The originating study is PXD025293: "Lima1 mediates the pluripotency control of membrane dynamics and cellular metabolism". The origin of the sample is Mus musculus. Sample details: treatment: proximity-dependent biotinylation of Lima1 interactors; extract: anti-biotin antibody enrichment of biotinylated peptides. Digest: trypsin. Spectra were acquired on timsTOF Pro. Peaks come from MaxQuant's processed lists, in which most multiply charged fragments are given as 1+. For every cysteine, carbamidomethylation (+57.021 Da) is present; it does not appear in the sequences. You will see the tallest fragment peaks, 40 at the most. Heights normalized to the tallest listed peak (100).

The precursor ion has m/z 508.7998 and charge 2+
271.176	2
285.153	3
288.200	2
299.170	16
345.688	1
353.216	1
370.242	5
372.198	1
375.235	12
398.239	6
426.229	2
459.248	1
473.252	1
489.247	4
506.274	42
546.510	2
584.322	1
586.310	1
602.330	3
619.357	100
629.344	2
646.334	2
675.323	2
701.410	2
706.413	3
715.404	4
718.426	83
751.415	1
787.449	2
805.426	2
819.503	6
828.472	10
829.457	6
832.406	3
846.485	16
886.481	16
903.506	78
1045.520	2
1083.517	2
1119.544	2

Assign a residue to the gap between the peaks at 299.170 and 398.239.
The spacing comes out at 99.069. That corresponds to valine (V), residue mass 99.068.

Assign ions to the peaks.
| m/z | ion |
|---|---|
| 288.200 | y2 +IR |
| 375.235 | y3 +S |
| 506.274 | y4 +M |
| 619.357 | y5 +I |
| 718.426 | y6 +V |
| 846.485 | y7 +Q |
| 903.506 | y8 +G |
| 299.170 | b3 +IGQ |
| 398.239 | b4 +V |
| 489.247 | y4-NH3 |
| 602.330 | y5-NH3 |
| 828.472 | y7-H2O |
| 829.457 | y7-NH3 |
| 886.481 | y8-NH3 |
| 271.176 | a3 |
| 370.242 | a4 |
| 285.153 | GQV internal |

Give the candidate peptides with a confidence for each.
{"IGQVIMSIR": "99%"}

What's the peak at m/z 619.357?
mz=619.357; ion=y5; description=the last 5 residues (IMSIR), charge 1+